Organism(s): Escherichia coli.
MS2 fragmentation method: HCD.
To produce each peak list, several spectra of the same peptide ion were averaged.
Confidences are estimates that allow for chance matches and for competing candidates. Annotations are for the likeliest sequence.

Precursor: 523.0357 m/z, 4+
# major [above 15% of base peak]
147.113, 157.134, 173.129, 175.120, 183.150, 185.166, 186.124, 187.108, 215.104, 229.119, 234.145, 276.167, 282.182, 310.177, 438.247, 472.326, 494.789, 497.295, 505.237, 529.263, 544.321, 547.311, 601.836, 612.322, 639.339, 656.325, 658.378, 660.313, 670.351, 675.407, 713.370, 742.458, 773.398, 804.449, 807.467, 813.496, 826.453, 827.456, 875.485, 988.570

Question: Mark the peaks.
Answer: 147.113 -> y1, 234.145 -> y2, 438.247 -> y8^2+, 494.789 -> y9^2+, 544.321 -> y10^2+, 547.311 -> y5, 601.836 -> y11^2+, 658.378 -> y12^2+, 675.407 -> y6, 804.449 -> y7, 875.485 -> y8, 988.570 -> y9

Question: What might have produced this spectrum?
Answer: MNK(+58.01)TQLIDVIAEKAELSK
Certainty: very high

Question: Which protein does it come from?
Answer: DNA-binding protein HU-alpha (hupA, P0ACF0), residues 1 to 18.

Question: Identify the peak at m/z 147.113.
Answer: What appears at m/z 147.113 is y1, namely the last residue (K), charge 1+.